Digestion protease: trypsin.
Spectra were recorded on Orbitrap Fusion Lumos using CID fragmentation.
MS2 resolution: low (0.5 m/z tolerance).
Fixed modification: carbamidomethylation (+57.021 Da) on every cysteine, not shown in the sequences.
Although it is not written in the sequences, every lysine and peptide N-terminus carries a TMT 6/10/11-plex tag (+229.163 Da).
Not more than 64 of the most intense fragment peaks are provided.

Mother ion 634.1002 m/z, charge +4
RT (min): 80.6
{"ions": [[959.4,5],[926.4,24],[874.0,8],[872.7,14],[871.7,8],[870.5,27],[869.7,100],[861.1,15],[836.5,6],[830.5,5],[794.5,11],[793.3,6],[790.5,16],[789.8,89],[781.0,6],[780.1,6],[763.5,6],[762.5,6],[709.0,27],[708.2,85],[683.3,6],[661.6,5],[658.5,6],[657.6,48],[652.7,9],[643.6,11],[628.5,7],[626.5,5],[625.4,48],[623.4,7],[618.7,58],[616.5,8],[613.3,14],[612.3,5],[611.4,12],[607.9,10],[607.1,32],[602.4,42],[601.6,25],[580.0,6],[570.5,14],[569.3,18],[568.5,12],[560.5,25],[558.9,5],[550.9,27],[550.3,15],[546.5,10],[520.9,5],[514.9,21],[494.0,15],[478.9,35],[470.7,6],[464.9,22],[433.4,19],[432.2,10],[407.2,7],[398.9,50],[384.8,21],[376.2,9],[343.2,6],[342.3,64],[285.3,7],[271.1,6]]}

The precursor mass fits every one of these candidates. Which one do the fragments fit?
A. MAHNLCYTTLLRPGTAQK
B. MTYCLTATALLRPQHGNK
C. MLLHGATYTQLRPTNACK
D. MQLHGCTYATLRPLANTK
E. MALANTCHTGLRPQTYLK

A, which is MAHNLCYTTLLRPGTAQK. How many b and y ions does each candidate match? 21 for A, 6 for B, 7 for C, 11 for D and 10 for E.

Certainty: 0.99
Fragment matches:
b(3)^2	285.3
b(4)^2	342.3
y(1)	376.2
b(5)^2	398.9
b(2)	432.2
b(6)^2	478.9
y(7)^2	494.0
y(8)^2	550.3
b(7)^2	560.5
b(3)	569.3
y(9)^2	607.1
y(10)^2	657.6
b(4)	683.3
y(11)^2	708.2
y(12)^2	789.8
y(6)	830.5
y(13)^2	869.7
y(14)^2	926.4